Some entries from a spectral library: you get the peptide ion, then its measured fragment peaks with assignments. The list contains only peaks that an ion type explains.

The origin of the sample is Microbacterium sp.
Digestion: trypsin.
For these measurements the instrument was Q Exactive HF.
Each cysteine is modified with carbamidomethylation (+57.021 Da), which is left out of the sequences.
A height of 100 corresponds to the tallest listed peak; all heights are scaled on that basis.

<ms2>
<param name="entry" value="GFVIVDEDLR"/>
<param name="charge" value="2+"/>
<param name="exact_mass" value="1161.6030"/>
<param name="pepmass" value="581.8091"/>
<mz>86.10 120.08 175.12 177.10 185.17 205.10 213.16 271.18 288.20 304.17 403.23 532.27 647.30 746.37 859.45 958.52</mz>
<intensity>25 30 17 80 47 89 16 6 97 72 5 26 43 100 76 16</intensity>
<ann>"immonium L/I" "immonium F" "y1" "a2" "internal VI-CO" "b2" "internal VI" "y2-NH3" "y2" "b3" "y3" "y4" "y5" "y6" "y7" "y8"</ann>
</ms2>
ID confidence: 99%

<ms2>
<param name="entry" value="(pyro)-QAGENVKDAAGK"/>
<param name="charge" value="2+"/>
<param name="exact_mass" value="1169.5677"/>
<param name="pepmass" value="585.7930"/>
<mz>84.08 102.06 129.10 130.09 147.11 186.12 187.07 204.13 275.17 346.21 369.14 461.23 483.19 582.25 589.33 688.40 825.37</mz>
<intensity>58 53 100 26 29 22 58 93 29 61 20 22 32 30 68 22 52</intensity>
<ann>"immonium K-NH3" "immonium E" "y1-H2O" "y1-NH3" "y1" "y2-H2O" "internal GE" "y2" "y3" "y4" "b4" "y5" "b5" "b6" "y6" "y7" "b8"</ann>
</ms2>
ID confidence: 99%

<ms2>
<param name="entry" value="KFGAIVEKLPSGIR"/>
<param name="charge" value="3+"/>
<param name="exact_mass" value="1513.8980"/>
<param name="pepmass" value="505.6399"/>
<mz>143.12 171.11 175.12 432.26 529.31 642.39 745.42 770.49 899.53 998.60</mz>
<intensity>45 9 19 7 100 19 10 7 11 7</intensity>
<ann>"internal GI-CO" "internal GI" "y1" "y4" "y5" "y6" "b7" "y7" "y8" "y9"</ann>
</ms2>
ID confidence: 99%

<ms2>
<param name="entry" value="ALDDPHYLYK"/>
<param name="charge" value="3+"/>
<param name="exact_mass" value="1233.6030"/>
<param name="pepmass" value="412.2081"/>
<mz>86.10 110.07 129.10 130.09 136.08 147.11 157.13 185.13 235.12 310.18 586.32 723.38 820.43</mz>
<intensity>100 12 29 28 26 30 85 9 36 11 10 8 9</intensity>
<ann>"immonium L/I" "immonium H" "y1-H2O" "y1-NH3" "immonium Y" "y1" "a2" "b2" "internal PH" "y2" "y4" "y5" "y6"</ann>
</ms2>
ID confidence: 99%